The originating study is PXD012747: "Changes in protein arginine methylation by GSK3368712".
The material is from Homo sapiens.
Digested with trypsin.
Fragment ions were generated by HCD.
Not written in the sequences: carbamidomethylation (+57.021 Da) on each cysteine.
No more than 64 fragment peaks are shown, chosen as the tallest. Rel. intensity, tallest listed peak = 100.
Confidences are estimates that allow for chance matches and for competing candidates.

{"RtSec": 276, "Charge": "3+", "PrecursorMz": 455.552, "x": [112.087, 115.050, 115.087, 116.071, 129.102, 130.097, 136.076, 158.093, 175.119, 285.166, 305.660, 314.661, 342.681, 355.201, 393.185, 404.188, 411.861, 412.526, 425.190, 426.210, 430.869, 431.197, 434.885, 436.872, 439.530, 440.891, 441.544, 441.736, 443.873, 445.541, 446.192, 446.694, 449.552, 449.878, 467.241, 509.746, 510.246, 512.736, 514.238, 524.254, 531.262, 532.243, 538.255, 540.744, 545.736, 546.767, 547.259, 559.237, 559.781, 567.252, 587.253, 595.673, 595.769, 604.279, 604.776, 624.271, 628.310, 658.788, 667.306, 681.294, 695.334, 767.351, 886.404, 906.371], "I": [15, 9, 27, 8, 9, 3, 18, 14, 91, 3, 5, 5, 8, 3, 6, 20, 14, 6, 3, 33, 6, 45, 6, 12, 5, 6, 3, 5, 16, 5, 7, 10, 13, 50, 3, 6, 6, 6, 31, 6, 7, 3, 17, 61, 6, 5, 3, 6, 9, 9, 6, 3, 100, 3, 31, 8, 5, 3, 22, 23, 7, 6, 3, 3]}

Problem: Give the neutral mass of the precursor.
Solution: By the relation M = (m/z − 1.00728) × 3, M is 1363.634 Da.

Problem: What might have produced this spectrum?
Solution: GGR(+14.02)GGDR(+14.02)GGYGGDR (confidence 90%)

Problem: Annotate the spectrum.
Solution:
175.119,y1 +R
404.188,y4 +GGD
567.252,y5 +Y
624.271,y6 +G
681.294,y7 +G
426.210,y8 2+ +R(+14.02)
540.744,y11 2+ +GGD
115.050,b2 +GG
285.166,b3 +R(+14.02)
514.238,b6 +GGD
342.681,b7 2+ +R(+14.02)
509.746,b11 2+
538.255,b12 2+ +G
595.769,b13 2+ +D
158.093,y1-NH3
587.253,b13-NH3 2+
449.552,prec-H2O 3+
449.878,prec-NH3 3+
112.087,Imm-R-NH3
136.076,Imm-Y
510.246,b11 2+ iso1

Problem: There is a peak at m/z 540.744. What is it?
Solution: That's y11 2+ at m/z 540.744, in other words the last 11 residues (GGDRGGYGGDR), charge 2+.